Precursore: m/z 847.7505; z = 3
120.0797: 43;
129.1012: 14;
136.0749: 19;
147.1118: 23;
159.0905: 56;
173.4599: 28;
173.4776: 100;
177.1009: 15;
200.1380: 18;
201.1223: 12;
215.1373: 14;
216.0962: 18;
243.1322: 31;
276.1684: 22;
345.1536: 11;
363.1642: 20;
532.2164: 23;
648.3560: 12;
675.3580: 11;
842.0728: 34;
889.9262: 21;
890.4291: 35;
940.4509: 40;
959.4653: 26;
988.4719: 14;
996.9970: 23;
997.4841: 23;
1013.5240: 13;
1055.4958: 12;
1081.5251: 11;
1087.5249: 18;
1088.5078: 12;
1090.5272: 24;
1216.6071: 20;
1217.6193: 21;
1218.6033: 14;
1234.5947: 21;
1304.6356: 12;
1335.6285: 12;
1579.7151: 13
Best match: QSFWLTSIDQTFQSSHSAETLK (prob. 99%)
Error: +4.5 ppm
Cleavages seen: 11 of 21
Observed mass: 2540.230 Da
Peak annotations: 159.09 immonium W | 120.08 immonium F | 940.45 y17²⁺ | 890.43 y16²⁺ iso1 | 842.07 prec-NH3³⁺ | 959.47 y9 | 147.11 y1 | 532.22 b4-NH3 | 997.00 y18²⁺ | 889.93 y16²⁺ | 1234.59 y11 | 363.16 b3 | 1087.52 y10 | 216.10 b2 | 215.14 int LT | 988.47 y18-NH3²⁺ | 129.10 y1-H2O | 648.36 y6 | 1335.63 y12 | 201.12 int SI | 345.15 b3-H2O | 1081.53 y19-NH3²⁺

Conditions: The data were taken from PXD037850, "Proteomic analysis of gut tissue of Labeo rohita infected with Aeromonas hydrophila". In terms of species, the sample is from Labeo rohita. Conditions of this sample: material: intestine tissue; treatment: vehicle (PBS injection); time: 48 hours post infection. The proteins underwent trypsin digestion. Spectra were acquired by HCD fragmentation; the instrument was Orbitrap Fusion.